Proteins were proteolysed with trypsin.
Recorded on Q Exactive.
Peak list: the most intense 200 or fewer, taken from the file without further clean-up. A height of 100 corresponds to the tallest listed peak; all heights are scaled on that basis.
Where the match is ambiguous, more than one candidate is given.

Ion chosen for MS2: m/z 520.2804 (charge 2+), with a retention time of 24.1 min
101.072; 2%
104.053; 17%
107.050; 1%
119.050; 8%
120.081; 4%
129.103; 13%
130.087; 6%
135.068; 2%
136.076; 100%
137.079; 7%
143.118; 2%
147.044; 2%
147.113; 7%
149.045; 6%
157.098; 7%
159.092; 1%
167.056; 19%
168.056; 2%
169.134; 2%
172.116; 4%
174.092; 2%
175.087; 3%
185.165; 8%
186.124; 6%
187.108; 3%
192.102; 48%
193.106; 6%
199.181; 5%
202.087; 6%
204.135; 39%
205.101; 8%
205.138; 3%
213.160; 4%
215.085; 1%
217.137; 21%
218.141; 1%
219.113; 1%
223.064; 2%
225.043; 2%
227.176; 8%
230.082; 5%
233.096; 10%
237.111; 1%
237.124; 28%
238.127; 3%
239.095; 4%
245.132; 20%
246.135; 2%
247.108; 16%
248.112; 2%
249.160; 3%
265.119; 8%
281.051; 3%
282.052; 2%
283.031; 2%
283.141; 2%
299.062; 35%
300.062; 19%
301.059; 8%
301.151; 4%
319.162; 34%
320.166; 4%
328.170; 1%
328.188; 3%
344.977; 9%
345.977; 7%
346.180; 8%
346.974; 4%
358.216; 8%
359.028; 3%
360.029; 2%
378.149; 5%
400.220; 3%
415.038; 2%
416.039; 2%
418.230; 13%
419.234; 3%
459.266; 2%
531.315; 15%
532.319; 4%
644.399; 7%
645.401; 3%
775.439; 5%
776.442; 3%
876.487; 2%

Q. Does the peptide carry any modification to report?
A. No modifications to list.

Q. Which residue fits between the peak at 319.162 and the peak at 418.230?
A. A difference of 99.068 is observed; it matches valine (V), residue mass 99.068.

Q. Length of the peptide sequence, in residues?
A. 9 residues long.

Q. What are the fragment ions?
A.
imm Y: 136.076
y2: 204.135
y3: 319.162
a2: 237.124
internal MI-CO: 217.137
internal MI: 245.132
imm M: 104.053
b2-H2O: 247.108
y5: 531.315
y1-H2O: 129.103
y4: 418.230
internal TM: 233.096
b2: 265.119
internal TM-CO: 205.101
internal LV-CO: 185.165
internal TMI: 346.180
internal MIL: 358.216
internal IL: 227.176
y1: 147.113
imm Y isotope: 137.079
y6: 644.399
y1-NH3: 130.087
y2-H2O: 186.124
y7: 775.439
internal IL-CO: 199.181
b3-H2O: 378.149
y5 isotope: 532.319
y3 isotope: 320.166
y3-H2O: 301.151
internal LV: 213.160
a2 isotope: 238.127
internal LVD: 328.188
y4-H2O: 400.220
y4 isotope: 419.234
y2 isotope: 205.138
y2-NH3: 187.108
y7 isotope: 776.442
y6 isotope: 645.401
internal MI isotope: 246.135
y8: 876.487
b2-H2O isotope: 248.112
internal TMIL: 459.266
internal MI-CO isotope: 218.141
internal TMI-H2O: 328.170
internal TM-H2O: 215.085

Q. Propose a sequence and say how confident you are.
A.
* YTMILVDGK - confident, 99%